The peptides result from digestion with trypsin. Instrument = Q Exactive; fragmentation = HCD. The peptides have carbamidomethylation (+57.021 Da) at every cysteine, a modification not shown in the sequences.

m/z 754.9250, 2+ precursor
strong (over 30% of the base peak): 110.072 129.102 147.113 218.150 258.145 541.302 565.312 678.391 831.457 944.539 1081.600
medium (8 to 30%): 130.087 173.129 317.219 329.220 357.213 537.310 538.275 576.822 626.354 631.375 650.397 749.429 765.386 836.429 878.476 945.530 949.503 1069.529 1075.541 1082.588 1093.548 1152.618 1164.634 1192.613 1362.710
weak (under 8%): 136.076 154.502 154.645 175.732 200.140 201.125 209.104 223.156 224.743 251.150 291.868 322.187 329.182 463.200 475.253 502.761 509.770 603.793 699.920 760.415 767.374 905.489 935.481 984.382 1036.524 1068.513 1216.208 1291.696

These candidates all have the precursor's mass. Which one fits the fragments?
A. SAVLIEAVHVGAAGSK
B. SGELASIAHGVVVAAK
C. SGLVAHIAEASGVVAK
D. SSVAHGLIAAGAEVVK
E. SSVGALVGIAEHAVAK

C, SGLVAHIAEASGVVAK.

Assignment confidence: secure, 99%
Assigned peaks: 110.07 = Imm-H | 129.10 = y1-H2O | 130.09 = y1-NH3 | 147.11 = y1 | 200.14 = y2-H2O | 201.13 = y2-NH3 | 209.10 = internal AH | 218.15 = y2 | 223.16 = internal HI-CO | 251.15 = internal HI | 258.15 = b3 | 317.22 = y3 | 322.19 = internal AHI | 329.22 = a4 | 357.21 = b4 | 475.25 = b10(2+) | 509.77 = b11-H2O(2+) | 537.31 = a6 | 538.28 = b12-H2O(2+) | 541.30 = y11(2+) | 565.31 = b6 | 576.82 = y12(2+) | 626.35 = y13(2+) | 631.38 = y7 | 650.40 = a7 | 678.39 = b7 | 749.43 = b8 | 760.42 = y8 | 831.46 = y9 | 878.48 = b9 | 944.54 = y10 | 949.50 = b10 | 1036.52 = b11 | 1075.54 = b12-H2O | 1081.60 = y11 | 1093.55 = b12 | 1152.62 = y12 | 1164.63 = a13 | 1192.61 = b13 | 1291.70 = b14